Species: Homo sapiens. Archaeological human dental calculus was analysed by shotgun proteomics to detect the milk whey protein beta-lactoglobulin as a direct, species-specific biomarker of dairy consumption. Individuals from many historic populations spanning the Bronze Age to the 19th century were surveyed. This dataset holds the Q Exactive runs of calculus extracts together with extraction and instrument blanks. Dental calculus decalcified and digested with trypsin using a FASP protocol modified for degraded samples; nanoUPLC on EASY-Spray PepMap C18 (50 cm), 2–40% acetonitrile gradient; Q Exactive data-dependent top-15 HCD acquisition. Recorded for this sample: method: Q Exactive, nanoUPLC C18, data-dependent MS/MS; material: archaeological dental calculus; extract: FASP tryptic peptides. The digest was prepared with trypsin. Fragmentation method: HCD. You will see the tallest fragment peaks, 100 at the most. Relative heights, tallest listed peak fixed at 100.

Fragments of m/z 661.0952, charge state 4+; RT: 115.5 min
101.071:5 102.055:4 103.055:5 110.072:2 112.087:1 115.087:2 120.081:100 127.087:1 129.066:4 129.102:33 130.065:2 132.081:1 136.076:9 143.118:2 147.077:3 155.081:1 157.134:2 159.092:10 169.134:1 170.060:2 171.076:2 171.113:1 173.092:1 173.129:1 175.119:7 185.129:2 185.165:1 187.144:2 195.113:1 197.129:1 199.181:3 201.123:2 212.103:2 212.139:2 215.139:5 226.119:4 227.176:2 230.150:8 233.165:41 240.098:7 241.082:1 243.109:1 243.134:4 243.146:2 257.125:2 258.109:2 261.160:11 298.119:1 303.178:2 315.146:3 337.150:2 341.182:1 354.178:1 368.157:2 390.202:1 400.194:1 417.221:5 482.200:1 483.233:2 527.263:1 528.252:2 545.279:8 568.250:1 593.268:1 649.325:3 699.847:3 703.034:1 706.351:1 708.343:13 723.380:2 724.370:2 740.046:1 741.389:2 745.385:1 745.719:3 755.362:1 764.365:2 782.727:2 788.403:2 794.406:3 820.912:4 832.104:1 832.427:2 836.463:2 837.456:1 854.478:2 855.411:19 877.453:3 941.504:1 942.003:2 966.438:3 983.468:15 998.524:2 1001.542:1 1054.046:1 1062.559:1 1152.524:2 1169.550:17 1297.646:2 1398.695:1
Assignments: 175.119 = y1 +R | 303.178 = y2 +Q | 417.221 = y3 +N | 545.279 = y4 +Q | 708.343 = y5 +Y | 855.411 = y6 +F | 983.468 = y7 +Q | 1169.550 = y8 +W | 1297.646 = y9 +K | 649.325 = y9 2+ | 1398.695 = y10 +T | 699.847 = y10 2+ | 764.365 = y11 2+ +E | 820.912 = y12 2+ +L | 877.453 = y13 2+ +L | 941.504 = y14 2+ +K | 998.524 = y15 2+ +N | 1062.559 = y16 2+ +Q | 794.406 = y18 3+ +EQ | 832.104 = y19 3+ +L | 261.160 = b2 +FL | 390.202 = b3 +E | 1001.542 = b8 | 400.194 = y3-NH3 | 528.252 = y4-NH3 | 966.438 = y7-NH3 | 1152.524 = y8-NH3 | 755.362 = y11-H2O 2+ | 1054.046 = y16-NH3 2+ | 233.165 = a2 | 199.181 = int LL-CO | 212.139 = int TK-H2O | 215.139 = int LE-CO | 227.176 = int LL | 230.150 = int TK | 240.098 = int EQ-H2O | 243.109 = int QN | 243.134 = int LE | 243.146 = int NK | 257.125 = int QQ | 258.109 = int EQ | 315.146 = int WQ | 101.071 = immonium Q | 102.055 = immonium E | 112.087 = immonium R-NH3 | 120.081 = immonium F | 136.076 = immonium Y | 159.092 = immonium W | 942.003 = y14 2+ iso1
Assignment: FLEQQNKLLETKWQFYQNQR
Est. probability: 99%
Other possibilities: n/a
Precursor mass error: +2.6 ppm
Intensity explained: 74%
Backbone bonds with an ion: 19 of 19
From protein: Keratin, type II cuticular Hb5 (KRT85, P78386)
Organism: Homo sapiens
Residues the ladder does not order: none